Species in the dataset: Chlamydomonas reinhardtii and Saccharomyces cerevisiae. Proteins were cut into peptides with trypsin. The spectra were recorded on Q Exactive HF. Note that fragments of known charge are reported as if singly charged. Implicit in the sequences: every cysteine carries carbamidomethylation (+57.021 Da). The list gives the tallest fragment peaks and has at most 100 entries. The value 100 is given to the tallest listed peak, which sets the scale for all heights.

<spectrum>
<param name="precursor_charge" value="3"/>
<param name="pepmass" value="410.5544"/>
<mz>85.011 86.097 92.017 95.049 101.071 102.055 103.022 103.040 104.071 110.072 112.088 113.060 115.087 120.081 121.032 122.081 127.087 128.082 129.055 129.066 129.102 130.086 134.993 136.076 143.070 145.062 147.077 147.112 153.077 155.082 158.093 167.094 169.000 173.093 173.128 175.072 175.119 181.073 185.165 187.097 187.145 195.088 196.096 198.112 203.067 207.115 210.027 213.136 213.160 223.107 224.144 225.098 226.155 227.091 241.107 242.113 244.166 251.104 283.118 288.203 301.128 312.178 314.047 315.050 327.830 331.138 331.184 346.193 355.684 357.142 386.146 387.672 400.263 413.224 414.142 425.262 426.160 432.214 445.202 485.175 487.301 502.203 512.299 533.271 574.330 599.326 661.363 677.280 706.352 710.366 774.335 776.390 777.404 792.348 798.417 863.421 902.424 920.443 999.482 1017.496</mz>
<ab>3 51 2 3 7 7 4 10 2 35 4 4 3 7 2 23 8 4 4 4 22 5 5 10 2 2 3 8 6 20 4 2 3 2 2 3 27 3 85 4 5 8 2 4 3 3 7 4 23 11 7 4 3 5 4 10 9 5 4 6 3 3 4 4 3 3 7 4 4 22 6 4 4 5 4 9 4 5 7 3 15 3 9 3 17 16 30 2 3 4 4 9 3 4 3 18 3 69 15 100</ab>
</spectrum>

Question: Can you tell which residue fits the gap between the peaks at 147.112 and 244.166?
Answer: The match is proline (P): gap 97.054, residue mass 97.053.

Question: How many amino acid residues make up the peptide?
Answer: It has 12 residues.

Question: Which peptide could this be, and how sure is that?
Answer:
  LVPGSDSSSRPK (99%)

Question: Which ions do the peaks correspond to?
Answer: 147.112 y1, 244.166 y2, 400.263 y3, 487.301 y4, 574.330 y5, 661.363 y6, 331.184 y6(2+), 776.390 y7, 863.421 y8, 432.214 y8(2+), 920.443 y9, 1017.496 y10, 213.160 b2, 129.102 y1-18, 130.086 y1-17, 226.155 y2-18, 902.424 y9-18, 999.482 y10-18, 533.271 b11-18(2+), 185.165 a2, 127.087 internal-PG-28, 145.062 internal-GS, 147.077 internal-SS-28, 155.082 internal-PG, 175.072 internal-SS, 203.067 internal-SD, 242.113 internal-PGS, 357.142 internal-PGSD, 86.097 immonium L/I, 112.088 immonium R-17

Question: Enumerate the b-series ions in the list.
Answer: b2.

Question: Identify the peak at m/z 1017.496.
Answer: m/z 1017.496, ion y10, the last 10 residues (PGSDSSSRPK), charge 1+.

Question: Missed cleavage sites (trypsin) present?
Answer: No.

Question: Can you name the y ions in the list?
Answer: y1, y2, y3, y4, y5, y6, y7, y8, y9 and y10.